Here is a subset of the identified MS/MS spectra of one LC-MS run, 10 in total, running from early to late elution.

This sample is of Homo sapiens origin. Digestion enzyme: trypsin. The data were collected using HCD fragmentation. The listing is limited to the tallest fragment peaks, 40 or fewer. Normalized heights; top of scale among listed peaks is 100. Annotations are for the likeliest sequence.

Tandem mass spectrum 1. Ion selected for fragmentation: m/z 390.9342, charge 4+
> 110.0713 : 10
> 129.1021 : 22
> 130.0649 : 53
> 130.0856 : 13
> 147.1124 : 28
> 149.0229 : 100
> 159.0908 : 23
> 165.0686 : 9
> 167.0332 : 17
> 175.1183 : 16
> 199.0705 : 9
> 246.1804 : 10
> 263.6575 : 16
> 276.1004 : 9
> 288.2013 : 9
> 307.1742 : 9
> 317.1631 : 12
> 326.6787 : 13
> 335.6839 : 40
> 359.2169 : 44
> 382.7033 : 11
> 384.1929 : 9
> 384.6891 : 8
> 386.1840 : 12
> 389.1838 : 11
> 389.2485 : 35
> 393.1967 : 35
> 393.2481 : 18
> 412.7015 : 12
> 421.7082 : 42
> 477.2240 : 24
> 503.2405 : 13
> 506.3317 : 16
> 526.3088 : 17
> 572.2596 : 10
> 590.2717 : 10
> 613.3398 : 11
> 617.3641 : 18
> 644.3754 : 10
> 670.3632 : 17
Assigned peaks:
175.1183  y1 +R
288.2013  y2 +I
389.2485  y3 +T
526.3088  y4 +H
263.6575  y4 2+
613.3398  y5 +S
307.1742  y5 2+
670.3632  y6 +G
335.6839  y6 2+
393.1967  y7 2+ +N[Deamidated]
421.7082  y8 2+ +G
317.1631  b3 +KGM
503.2405  b4 +W
590.2717  b5 +S
326.6787  y6-H2O 2+
384.1929  y7-H2O 2+
384.6891  y7-NH3 2+
412.7015  y8-H2O 2+
477.2240  y9-H2O 2+
572.2596  b5-H2O
110.0713  immonium H
159.0908  immonium W
Peptide: KGMWSEGN[Deamidated]GSHTIR (almost certain)
PTMs: deamidation on N8; Mass error: -4.7 ppm; Protein's organism: Homo sapiens

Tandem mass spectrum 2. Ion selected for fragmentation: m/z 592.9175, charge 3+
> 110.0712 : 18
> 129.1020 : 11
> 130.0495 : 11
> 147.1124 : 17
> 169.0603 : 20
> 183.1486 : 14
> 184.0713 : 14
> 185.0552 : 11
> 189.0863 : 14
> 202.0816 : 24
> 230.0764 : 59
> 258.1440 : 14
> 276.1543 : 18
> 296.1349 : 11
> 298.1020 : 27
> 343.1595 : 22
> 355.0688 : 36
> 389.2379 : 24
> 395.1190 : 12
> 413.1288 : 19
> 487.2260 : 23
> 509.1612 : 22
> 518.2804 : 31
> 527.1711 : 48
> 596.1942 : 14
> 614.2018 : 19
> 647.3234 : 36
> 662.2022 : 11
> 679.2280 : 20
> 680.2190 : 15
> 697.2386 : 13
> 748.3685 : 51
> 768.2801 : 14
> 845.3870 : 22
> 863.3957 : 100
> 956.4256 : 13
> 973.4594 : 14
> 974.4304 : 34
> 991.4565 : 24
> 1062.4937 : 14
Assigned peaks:
147.1124  y1 +K
276.1543  y2 +E
389.2379  y3 +L
518.2804  y4 +E
647.3234  y5 +E
748.3685  y6 +T
863.3957  y7 +D
991.4565  y8 +Q
1062.4937  y9 +A
169.0603  b2 +[Gln->pyro-Glu]-QG
298.1020  b3 +E
413.1288  b4 +D
527.1711  b5 +N
614.2018  b6 +S
129.1020  y1-H2O
258.1440  y2-H2O
845.3870  y7-H2O
974.4304  y8-NH3
487.2260  y8-H2O 2+
395.1190  b4-H2O
509.1612  b5-H2O
596.1942  b6-H2O
697.2386  b7-H2O
768.2801  b8-H2O
184.0713  int NS-H2O
189.0863  int ST
202.0816  int NS
230.0764  int DN
Peptide: [Gln->pyro-Glu]-QGEDNSTAQDTEELEK (almost certain)
PTMs: cyclisation to pyroglutamate on the N-terminus; Mass error: -1.5 ppm; Protein's organism: Homo sapiens

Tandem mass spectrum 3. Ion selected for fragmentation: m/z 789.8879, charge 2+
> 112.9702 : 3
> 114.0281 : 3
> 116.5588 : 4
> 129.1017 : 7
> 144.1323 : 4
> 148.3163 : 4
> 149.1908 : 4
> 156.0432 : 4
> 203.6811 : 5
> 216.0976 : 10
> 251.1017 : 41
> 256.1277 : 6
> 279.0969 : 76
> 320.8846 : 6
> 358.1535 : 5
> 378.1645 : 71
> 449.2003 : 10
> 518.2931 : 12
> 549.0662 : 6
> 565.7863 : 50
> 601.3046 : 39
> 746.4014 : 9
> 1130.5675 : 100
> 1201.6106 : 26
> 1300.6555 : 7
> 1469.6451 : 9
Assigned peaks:
518.2931  y4
746.4014  y6 +LD
1130.5675  y10
565.7863  y10 2+
1201.6106  y11 +A
601.3046  y11 2+
279.0969  b2 +DY
378.1645  b3 +V
449.2003  b4 +A
129.1017  y1-H2O
251.1017  a2
Peptide: DYVAPTAN[Deamidated]LDQKDK (highly likely)
PTMs: deamidation on N8; Mass error: +2.5 ppm; Protein's organism: Homo sapiens

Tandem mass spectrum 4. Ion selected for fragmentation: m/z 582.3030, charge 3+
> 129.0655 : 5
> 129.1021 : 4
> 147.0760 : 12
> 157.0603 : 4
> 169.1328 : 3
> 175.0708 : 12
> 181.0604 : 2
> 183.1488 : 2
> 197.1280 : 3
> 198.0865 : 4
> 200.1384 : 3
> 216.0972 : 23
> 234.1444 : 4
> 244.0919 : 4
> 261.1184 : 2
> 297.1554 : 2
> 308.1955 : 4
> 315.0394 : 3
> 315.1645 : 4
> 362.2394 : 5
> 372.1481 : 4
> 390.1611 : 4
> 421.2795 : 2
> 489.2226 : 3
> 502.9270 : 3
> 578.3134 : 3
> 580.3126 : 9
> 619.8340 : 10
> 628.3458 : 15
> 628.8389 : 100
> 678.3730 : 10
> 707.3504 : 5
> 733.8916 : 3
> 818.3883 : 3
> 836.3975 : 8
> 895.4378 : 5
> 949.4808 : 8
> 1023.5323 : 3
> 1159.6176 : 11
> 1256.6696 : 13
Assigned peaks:
234.1444  y2 +SK
362.2394  y3 +K
578.3134  y5 +TD
707.3504  y6 +E
836.3975  y7 +Q[Deamidated]
949.4808  y8 +L
1159.6176  y10 +PI
580.3126  y10 2+
1256.6696  y11 +P
628.8389  y11 2+
678.3730  y12 2+ +V
175.0708  b2 +SS
390.1611  b4 +SQ
129.1021  y1-H2O
818.3883  y7-H2O
619.8340  y11-H2O 2+
733.8916  y13-NH3 2+
157.0603  b2-H2O
244.0919  b3-H2O
372.1481  b4-H2O
147.0760  a2
169.1328  int VP-CO
197.1280  int VP
198.0865  int SQ-H2O
216.0972  int SQ
297.1554  int SQV-H2O
308.1955  int PPI
315.1645  int SQV
421.2795  int PPIL
Peptide: SSSQVPPILQ[Deamidated]ETDKSK (almost certain)
PTMs: deamidation on Q10; Mass error: -1.1 ppm; Protein's organism: Homo sapiens

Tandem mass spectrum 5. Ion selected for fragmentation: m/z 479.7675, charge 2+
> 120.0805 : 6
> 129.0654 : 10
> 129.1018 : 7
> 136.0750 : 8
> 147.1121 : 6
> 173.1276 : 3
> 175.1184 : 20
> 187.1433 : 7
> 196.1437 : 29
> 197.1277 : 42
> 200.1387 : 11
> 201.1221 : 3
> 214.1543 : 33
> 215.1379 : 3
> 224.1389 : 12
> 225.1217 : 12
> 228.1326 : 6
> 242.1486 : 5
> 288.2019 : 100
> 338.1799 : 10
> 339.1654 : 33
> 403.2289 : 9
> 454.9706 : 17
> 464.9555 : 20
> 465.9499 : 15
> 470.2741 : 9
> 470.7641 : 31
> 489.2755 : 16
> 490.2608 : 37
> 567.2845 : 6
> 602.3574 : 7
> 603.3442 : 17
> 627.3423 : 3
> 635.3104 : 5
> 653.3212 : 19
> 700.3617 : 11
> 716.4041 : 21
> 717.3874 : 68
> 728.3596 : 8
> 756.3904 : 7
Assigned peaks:
175.1184  y1 +R
288.2019  y2 +I
403.2289  y3 +N[Deamidated]
490.2608  y4 +S
603.3442  y5 +L
717.3874  y6 +N
242.1486  b2 +QI
700.3617  y6-NH3
224.1389  b2-H2O
225.1217  b2-NH3
338.1799  b3-H2O
339.1654  b3-NH3
653.3212  b6-H2O
214.1543  a2
470.7641  prec-H2O 2+
173.1276  int LS-CO
200.1387  int IN-CO
201.1221  int LS
228.1326  int IN
Peptide: QINLSN[Deamidated]IR (almost certain)
PTMs: deamidation on N6; Mass error: -4.1 ppm; Protein's organism: Homo sapiens

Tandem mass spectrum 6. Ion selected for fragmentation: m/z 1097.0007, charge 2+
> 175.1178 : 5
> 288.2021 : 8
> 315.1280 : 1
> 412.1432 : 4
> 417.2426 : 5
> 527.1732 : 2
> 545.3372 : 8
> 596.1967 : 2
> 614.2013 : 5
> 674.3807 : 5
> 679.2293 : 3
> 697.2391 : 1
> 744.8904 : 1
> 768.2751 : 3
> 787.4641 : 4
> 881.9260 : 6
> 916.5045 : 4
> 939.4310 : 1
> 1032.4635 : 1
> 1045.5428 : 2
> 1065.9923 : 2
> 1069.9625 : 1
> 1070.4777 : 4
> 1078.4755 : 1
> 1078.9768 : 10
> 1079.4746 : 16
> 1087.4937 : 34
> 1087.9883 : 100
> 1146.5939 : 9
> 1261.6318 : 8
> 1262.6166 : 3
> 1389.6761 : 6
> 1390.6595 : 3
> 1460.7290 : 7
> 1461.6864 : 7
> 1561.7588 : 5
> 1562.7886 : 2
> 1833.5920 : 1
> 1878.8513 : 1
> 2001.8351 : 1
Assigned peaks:
175.1178  y1 +R
288.2021  y2 +I
417.2426  y3 +E
545.3372  y4 +K
674.3807  y5 +E
787.4641  y6 +L
916.5045  y7 +E
1045.5428  y8 +E
1146.5939  y9 +T
1261.6318  y10 +D
1389.6761  y11 +Q
1460.7290  y12 +A
1561.7588  y13 +T
881.9260  y15 2+ +NS
939.4310  y16 2+ +D
1032.4635  y18 2+ +GE
315.1280  b3 +QGE
412.1432  b4-H2O
527.1732  b5-NH3
614.2013  b6-NH3
1087.4937  prec-H2O 2+
1087.9883  prec-NH3 2+
Peptide: QGEDNSTAQDTEELEKEIR at M+1 (highly likely)
PTMs: none; Protein's organism: Homo sapiens

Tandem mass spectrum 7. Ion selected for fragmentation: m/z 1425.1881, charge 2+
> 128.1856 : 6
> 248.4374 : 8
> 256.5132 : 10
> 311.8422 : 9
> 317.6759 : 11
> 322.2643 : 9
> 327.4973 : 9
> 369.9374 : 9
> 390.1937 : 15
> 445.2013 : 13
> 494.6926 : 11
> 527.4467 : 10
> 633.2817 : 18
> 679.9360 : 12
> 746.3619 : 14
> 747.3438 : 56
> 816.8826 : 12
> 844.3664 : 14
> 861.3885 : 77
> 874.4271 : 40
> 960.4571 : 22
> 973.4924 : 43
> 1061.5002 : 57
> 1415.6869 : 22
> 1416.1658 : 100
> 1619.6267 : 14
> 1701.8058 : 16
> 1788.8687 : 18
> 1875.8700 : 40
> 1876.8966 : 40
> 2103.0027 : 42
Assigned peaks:
390.1937  y3 +NEK
747.3438  y7
861.3885  y8 +N
960.4571  y9 +V
1061.5002  y10 +T
1701.8058  y16
1788.8687  y17 +S
1875.8700  y18 +S
2103.0027  y20 +QV
445.2013  b5
633.2817  b7 +ST
746.3619  b8 +L
874.4271  b9 +Q
973.4924  b10 +V
844.3664  y8-NH3
1415.6869  prec-H2O 2+
1416.1658  prec-NH3 2+
Peptide: SGKGDSTLQVSSGLNENLTVNGGGWNEK at M+1 (highly likely)
PTMs: none; Protein's organism: Homo sapiens

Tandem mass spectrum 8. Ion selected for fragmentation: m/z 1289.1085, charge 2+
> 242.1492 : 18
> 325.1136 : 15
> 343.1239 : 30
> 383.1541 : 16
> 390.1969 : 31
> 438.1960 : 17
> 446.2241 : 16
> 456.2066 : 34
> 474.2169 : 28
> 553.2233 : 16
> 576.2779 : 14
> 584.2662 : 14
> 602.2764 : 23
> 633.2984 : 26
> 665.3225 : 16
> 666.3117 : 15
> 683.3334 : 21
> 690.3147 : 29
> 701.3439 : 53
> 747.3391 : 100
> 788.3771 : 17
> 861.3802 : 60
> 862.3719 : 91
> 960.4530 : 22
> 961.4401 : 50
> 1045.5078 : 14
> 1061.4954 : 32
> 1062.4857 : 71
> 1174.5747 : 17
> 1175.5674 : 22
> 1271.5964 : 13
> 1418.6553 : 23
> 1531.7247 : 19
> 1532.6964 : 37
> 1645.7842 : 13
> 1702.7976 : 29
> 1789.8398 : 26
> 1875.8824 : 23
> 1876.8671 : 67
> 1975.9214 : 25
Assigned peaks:
390.1969  y3 +NEK
576.2779  y4 +W
633.2984  y5 +G
690.3147  y6 +G
747.3391  y7 +G
862.3719  y8 +N[Deamidated]
961.4401  y9 +V
1062.4857  y10 +T
1175.5674  y11 +L
1418.6553  y13 +EN
1532.6964  y14 +N
1645.7842  y15 +L
1702.7976  y16 +G
1789.8398  y17 +S
1876.8671  y18 +S
1975.9214  y19 +V
474.2169  b5
602.2764  b6 +Q
701.3439  b7 +V
788.3771  b8 +S
1045.5078  b11 +SGL
343.1239  b4-H2O
456.2066  b5-H2O
584.2662  b6-H2O
683.3334  b7-H2O
446.2241  a5
242.1492  int LQ
Peptide: GDSTLQVSSGLNENLTVN[Deamidated]GGGWNEK (highly likely); or GDSTLQVSSGLNEN[Deamidated]LTVNGGGWNEK (less likely)
Positional isomers that this scan does not fully resolve.
PTMs: deamidation on N18; Mass error: +1.3 ppm; Protein's organism: Homo sapiens

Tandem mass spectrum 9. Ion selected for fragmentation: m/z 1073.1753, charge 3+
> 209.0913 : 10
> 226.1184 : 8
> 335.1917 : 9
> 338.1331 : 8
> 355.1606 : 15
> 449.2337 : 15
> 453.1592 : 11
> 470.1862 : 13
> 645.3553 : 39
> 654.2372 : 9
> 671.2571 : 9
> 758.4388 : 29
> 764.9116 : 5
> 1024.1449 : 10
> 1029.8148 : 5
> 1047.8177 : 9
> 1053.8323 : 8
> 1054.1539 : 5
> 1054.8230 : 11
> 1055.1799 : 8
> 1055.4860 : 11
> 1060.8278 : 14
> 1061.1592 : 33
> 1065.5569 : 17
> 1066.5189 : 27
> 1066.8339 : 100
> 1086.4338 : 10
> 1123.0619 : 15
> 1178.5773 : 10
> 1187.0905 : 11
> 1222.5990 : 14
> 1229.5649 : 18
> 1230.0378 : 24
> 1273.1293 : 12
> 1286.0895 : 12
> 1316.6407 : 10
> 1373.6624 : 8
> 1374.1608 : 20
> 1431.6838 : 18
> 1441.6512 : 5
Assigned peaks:
335.1917  y3 +TSK
449.2337  y4 +N
645.3553  y6 +PV
758.4388  y7 +L
764.9116  y13 2+
1065.5569  y18 2+
1123.0619  y19 2+ +D
1187.0905  y20 2+ +Q
1222.5990  y21 2+ +A
1273.1293  y22 2+ +T
1316.6407  y23 2+ +S
1373.6624  y24 2+ +N
1178.5773  y20-NH3 2+
1374.1608  y24 2+ isotope
Peptide: [Acetyl]-QGEDNSTAQDTEELEKEIREDLPVNTSK (highly likely)
PTMs: acetylation on the N-terminus; Mass error: +4.2 ppm; Protein's organism: Homo sapiens

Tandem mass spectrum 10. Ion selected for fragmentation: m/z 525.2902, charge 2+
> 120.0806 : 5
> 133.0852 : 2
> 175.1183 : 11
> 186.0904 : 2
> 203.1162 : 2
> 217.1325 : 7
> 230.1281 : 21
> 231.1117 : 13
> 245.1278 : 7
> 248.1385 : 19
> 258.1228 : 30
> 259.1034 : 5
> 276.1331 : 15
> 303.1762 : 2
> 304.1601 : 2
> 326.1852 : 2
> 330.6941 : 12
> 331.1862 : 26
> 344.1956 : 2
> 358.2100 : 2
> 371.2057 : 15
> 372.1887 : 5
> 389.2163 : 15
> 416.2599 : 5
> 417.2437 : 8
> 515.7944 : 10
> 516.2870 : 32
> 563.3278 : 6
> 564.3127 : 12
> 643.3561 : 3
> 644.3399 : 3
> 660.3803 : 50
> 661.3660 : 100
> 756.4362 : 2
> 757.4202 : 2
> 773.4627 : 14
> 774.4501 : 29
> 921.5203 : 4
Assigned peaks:
175.1183  y1 +R
304.1601  y2 +Q[Deamidated]
417.2437  y3 +L
564.3127  y4 +F
661.3660  y5 +P
331.1862  y5 2+
774.4501  y6 +L
921.5203  y7 +F
276.1331  b2 +QF
389.2163  b3 +L
644.3399  y5-NH3
757.4202  y6-NH3
258.1228  b2-H2O
259.1034  b2-NH3
371.2057  b3-H2O
372.1887  b3-NH3
248.1385  a2
516.2870  prec-H2O 2+
217.1325  int PF-CO
245.1278  int PF
358.2100  int FLP
120.0806  immonium F
Peptide: QFLPFLQ[Deamidated]R (almost certain)
PTMs: deamidation on Q7; Mass error: -4.5 ppm; Protein's organism: Homo sapiens